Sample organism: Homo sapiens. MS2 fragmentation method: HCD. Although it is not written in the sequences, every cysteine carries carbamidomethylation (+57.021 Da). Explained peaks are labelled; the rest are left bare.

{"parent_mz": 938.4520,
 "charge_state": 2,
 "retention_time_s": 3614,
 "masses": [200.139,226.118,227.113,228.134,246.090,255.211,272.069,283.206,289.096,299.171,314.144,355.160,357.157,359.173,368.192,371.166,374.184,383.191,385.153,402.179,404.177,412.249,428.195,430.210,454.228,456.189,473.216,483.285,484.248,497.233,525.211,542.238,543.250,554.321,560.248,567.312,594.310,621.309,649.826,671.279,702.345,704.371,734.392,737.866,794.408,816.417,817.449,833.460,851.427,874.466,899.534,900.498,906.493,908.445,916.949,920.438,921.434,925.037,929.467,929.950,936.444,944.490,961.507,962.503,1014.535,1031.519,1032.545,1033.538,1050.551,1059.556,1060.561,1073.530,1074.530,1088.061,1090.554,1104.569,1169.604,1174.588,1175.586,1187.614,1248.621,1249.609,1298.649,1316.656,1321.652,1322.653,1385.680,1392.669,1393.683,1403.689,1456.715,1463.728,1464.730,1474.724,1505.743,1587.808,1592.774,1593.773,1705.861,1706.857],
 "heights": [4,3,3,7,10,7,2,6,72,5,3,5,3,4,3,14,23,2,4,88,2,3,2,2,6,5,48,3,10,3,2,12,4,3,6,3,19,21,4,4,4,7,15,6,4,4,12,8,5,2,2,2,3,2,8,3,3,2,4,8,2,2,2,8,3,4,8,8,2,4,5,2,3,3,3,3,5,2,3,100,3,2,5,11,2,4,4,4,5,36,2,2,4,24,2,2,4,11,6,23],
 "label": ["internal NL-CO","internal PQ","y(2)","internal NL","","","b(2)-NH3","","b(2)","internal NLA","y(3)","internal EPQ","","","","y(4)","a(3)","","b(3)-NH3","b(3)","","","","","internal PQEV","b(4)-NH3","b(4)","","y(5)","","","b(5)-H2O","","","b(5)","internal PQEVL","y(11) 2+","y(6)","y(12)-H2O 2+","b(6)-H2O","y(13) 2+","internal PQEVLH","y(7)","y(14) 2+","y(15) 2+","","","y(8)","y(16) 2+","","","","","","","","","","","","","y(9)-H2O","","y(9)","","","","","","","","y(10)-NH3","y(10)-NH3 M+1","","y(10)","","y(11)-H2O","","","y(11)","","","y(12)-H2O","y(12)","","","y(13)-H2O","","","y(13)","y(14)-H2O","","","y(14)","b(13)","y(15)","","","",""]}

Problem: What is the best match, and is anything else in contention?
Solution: (carb)-MNLASEPQEVLHIGSAH
Assignment confidence: near certain
Not ruled out: none close

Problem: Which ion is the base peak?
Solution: The peak at m/z 1187.614 is y(11): the last 11 residues (PQEVLHIGSAH), charge 1+.

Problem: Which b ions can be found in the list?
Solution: b2, b3, b4, b5 and b13.

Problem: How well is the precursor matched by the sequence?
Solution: The computed m/z is 938.4545; the error is therefore -2.7 ppm.

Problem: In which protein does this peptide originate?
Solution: PDZ and LIM domain protein 1 (PDLIM1, O00151), residues 104 to 120.